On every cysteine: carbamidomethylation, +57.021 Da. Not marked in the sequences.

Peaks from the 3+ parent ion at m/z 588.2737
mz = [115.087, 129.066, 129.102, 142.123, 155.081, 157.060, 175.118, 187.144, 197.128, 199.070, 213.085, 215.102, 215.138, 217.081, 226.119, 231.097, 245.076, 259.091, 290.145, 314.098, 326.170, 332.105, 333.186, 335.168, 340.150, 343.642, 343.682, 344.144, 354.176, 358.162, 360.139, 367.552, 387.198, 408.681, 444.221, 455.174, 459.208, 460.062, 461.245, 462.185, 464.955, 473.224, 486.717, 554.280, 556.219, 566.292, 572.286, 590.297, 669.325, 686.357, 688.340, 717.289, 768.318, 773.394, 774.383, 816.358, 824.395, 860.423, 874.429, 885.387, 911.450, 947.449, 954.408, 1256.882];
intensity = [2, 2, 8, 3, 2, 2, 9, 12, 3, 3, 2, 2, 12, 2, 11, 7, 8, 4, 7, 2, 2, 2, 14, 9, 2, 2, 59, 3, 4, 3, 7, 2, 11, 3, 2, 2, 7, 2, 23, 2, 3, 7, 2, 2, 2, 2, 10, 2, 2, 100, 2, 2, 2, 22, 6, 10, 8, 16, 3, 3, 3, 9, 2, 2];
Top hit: ITEEVDESSSPQQGTR 0.99
Formula: C70H115N21O32
Theoretical neutral mass: 1761.8017 Da
Precursor error: -1.4 ppm
Backbone bonds with an ion: 10 of 15
Protein match: E3 ubiquitin-protein ligase MGRN1 (MGRN1, O60291)
Organism: Homo sapiens
Order taken from the database: I1-T2, D6-E7, P11-Q12, G14-T15
Assignments: y1 (175.118), a2 (187.144), b2-H2O (197.128), int(ES-H2O) (199.070), int(TE-H2O) (213.085), int(VD) (215.102), b2 (215.138), int(ES) (217.081), int(PQ) (226.119), int(TE) (231.097), int(DE) (245.076), int(EE) (259.091), int(DES-H2O) (314.098), b3-H2O (326.170), int(DES) (332.105), y3 (333.186), y6-NH3++ (335.168), int(EEV-H2O) (340.150), y6++ (343.682), int(EVD) (344.144), int(PQQ) (354.176), int(EEV) (358.162), int(TEE) (360.139), y7++ (387.198), y4-NH3 (444.221), int(TEEV) (459.208), y4 (461.245), b4 (473.224), b5-H2O (554.280), b5 (572.286), y6-NH3 (669.325), y6 (686.357), y7 (773.394), b7 (816.358), y8 (860.423), b8-H2O (885.387), y9 (947.449)

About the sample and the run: Source species: Homo sapiens. Fragmentation used: HCD.